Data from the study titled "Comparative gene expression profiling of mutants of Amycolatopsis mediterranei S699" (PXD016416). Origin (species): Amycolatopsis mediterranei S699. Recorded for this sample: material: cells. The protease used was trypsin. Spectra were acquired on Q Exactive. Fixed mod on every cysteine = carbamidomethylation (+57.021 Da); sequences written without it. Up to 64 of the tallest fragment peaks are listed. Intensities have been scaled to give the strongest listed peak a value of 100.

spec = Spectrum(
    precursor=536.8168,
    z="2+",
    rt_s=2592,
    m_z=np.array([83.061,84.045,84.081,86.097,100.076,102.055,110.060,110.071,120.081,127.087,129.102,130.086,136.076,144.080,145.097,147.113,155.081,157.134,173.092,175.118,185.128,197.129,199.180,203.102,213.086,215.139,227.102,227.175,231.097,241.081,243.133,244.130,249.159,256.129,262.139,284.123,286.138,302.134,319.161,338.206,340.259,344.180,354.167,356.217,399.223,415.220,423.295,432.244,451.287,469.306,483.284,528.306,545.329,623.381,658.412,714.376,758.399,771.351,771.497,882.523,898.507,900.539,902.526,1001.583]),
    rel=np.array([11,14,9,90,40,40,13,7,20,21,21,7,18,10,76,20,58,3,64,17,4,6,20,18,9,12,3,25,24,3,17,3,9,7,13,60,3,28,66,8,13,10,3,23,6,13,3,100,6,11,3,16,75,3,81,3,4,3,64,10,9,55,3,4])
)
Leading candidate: ATELLILGDK
How sure: firm
Calculated monoisotopic mass: 1071.6176 Da; Mass error: +1.4 ppm; Share of listed intensity explained: 83%; Backbone bonds with an ion: 9 of 9; Organism: Amycolatopsis mediterranei; Precursor neutral mass: 1071.619 Da; Residues the ladder does not order: none
Peak identities: y1 (147.11) | y2 (262.14) | y3 (319.16) | y4 (432.24) | y5 (545.33) | y6 (658.41) | y7 (771.50) | y8 (900.54) | y9 (1001.58) | b2 (173.09) | b3 (302.13) | b4 (415.22) | b5 (528.31) | y1-H2O (129.10) | y1-NH3 (130.09) | y2-H2O (244.13) | y8-H2O (882.52) | b2-H2O (155.08) | b3-H2O (284.12) | b6-H2O (623.38) | a2 (145.10) | internal LL-CO (199.18) | internal TE-CO (203.10) | internal TE-H2O (213.09) | internal EL-CO (215.14) | internal LL (227.18) | internal TE (231.10) | internal EL (243.13) | internal LGD (286.14) | internal ELL-H2O (338.21) | internal LLI (340.26) | internal TEL (344.18) | internal ELL (356.22) | internal ILGD (399.22) | imm E-H2O (84.05) | imm K-NH3 (84.08) | imm L/I (86.10) | imm E (102.06)